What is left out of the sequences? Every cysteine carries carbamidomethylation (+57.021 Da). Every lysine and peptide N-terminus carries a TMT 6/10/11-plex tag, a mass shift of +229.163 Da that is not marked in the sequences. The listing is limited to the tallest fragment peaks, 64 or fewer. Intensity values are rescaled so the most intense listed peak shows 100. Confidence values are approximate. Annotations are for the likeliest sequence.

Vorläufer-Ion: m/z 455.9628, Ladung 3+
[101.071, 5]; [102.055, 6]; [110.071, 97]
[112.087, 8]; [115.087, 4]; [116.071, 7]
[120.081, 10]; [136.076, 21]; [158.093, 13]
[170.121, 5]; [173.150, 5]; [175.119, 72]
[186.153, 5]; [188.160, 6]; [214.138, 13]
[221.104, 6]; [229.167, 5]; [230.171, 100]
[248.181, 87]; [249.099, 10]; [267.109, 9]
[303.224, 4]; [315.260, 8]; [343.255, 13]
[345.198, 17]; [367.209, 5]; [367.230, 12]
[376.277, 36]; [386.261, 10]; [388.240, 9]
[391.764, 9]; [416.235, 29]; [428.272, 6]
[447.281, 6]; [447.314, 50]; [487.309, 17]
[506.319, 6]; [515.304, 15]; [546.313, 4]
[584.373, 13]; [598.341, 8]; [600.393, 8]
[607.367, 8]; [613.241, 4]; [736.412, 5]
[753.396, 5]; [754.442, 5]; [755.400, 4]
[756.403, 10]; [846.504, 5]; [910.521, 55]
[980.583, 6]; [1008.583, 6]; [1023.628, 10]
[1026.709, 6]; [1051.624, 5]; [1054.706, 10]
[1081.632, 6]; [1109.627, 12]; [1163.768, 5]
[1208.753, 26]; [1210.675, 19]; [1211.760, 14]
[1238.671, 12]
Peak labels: 110.071 is H immonium, 112.087 is R-NH3 immonium, 158.093 is y1-NH3, 175.119 is y1, 230.171 is tag ion, 315.260 is a1, 343.255 is b1, 487.309 is b3, 600.393 is b4, 1023.628 is y7, 1026.709 is a6, 1054.706 is b6
Peptide call: LSGLPKHR
Probability correct: 98%
Modifications: only the fixed ones
Calculated monoisotopic mass: 1364.8658 Da
Matched intensity: 36%
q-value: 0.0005
From protein: L-lactate dehydrogenase B chain (LDHB, P07195)
Species: Homo sapiens
Order taken from the database: S2-G3, P5-K6

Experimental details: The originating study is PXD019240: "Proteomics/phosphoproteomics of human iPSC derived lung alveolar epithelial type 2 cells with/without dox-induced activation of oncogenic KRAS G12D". The material is from Homo sapiens. Experimental condition: strain: iPSC line with NKX2-1 GFP and SFTPC tdTomato reporters; material: iPSC-derived alveolar epithelial type 2 cells; genotype: doxycycline-inducible KRAS G12D in AAVS1; extract: whole proteome; tmt mix: doxycycline vs vehicle. For digestion, trypsin was used. Spectra from Q Exactive HF-X. Where isotope peaks gave a fragment's charge, it was converted to its singly charged m/z.